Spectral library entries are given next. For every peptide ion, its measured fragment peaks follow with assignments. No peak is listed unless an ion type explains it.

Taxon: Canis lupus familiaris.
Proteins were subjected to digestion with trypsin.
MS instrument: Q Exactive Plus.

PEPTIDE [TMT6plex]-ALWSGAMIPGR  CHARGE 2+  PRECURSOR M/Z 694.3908
(1087.571 47) "y10";(1059.580 49) "b8";(974.483 78) "y9";(946.508 113) "b7";(815.462 94) "b6";(788.400 77) "y8";(744.422 49) "b5";(414.291 104) "b2"
(329.193 140) "y3";(312.166 146) "y3-17";(301.208 206) "b1";(273.213 77) "a1";(230.170 1000) "whole tag";(175.119 248) "y1";(159.091 127) "imm W";(158.092 52) "y1-17"
(112.087 44) "imm R-17";(104.053 56) "imm M"
Est. probability: 0.99

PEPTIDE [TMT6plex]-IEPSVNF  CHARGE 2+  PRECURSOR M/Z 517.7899
(869.488 65) "b6";(755.446 154) "b5";(737.432 39) "b5-18";(727.454 187) "a5";(656.382 534) "b4";(638.371 340) "b4-18";(628.388 184) "a4";(569.349 66) "b3"
(472.297 610) "b2";(444.301 93) "a2";(343.254 241) "b1";(315.259 164) "a1";(280.129 84) "y2";(263.102 187) "y2-17";(230.170 539) "whole tag";(166.086 227) "y1"
(120.081 1000) "imm F";(102.055 85) "imm E"
Est. probability: 0.98

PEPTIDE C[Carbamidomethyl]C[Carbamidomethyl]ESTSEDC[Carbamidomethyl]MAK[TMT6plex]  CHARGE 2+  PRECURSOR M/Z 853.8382
(1386.585 176) "y10";(1257.574 425) "y9";(1170.528 358) "y8";(1069.481 715) "y7";(982.465 291) "y6";(965.454 150) "y6-18 13C";(964.445 134) "y6-18";(738.385 522) "y4"
(578.353 280) "y3";(519.129 199) "b4-18";(450.112 584) "b3";(447.312 684) "y2";(376.276 817) "y1";(321.068 1000) "b2";(293.073 225) "a2";(230.170 972) "whole tag"
(133.043 753) "a1";(102.055 201) "imm E"
Est. probability: 0.99

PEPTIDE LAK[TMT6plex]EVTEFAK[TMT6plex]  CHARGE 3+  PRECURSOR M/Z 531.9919
(824.471 239) "y5";(723.424 305) "y4";(705.415 90) "y4-18";(671.430 307) "b4";(653.417 109) "b4-18";(643.435 89) "a4";(594.381 666) "y3";(542.387 261) "b3"
(447.312 876) "y2";(385.752 127) "b5^2+";(376.275 955) "y1";(358.264 58) "y1-18";(336.218 224) "b4^2+";(327.212 297) "b4-18^2+";(231.096 140) "TE internal";(230.170 1000) "whole tag"
(213.087 63) "TE-18 internal";(203.102 162) "TE-28 internal";(201.124 106) "VT internal";(183.113 162) "VT-18 internal";(167.118 96) "b2-18";(120.081 653) "imm F";(102.055 236) "imm E"
Est. probability: 0.99

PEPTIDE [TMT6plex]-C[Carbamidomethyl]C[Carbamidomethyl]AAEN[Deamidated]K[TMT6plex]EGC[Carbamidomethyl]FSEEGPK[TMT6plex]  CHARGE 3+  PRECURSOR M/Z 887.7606
(1368.645 58) "y10";(1239.586 122) "y9";(1136.530 53) "y16^2+";(1094.972 52) "b15^2+";(1066.460 116) "b14^2+";(1022.536 54) "y7";(1020.995 54) "y14^2+";(1001.941 76) "b13^2+"
(936.377 618) "b6";(920.963 133) "y12^2+";(893.902 35) "b11^2+";(881.750 117) "prec-18^3+";(875.470 110) "y6";(863.450 722) "y11^2+";(821.354 215) "b5";(820.371 63) "b10^2+"
(788.437 60) "y5";(740.358 35) "b9^2+";(711.842 83) "b8^2+";(692.306 122) "b4";(664.316 37) "a4";(659.391 143) "y4";(647.319 86) "b7^2+";(641.385 43) "y4-18"
(621.271 130) "b3";(593.272 68) "a3";(550.233 111) "b2";(530.350 366) "y3";(522.238 65) "a2";(473.330 169) "y2";(390.201 192) "b1";(376.275 148) "y1"
(362.207 120) "a1";(230.171 1000) "whole tag"
Est. probability: 0.99

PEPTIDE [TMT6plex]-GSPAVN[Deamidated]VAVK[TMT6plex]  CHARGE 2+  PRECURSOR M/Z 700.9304
(1027.643 33) "y8";(855.482 32) "b7";(760.471 75) "y5";(756.411 162) "b6";(645.448 143) "y4";(641.379 69) "b5";(546.382 54) "y3";(542.313 62) "b4"
(514.321 34) "y8^2+";(475.345 48) "y2";(376.276 345) "y1";(374.223 110) "b2";(346.230 57) "a2";(287.193 65) "b1";(230.170 1000) "whole tag"
Est. probability: 0.99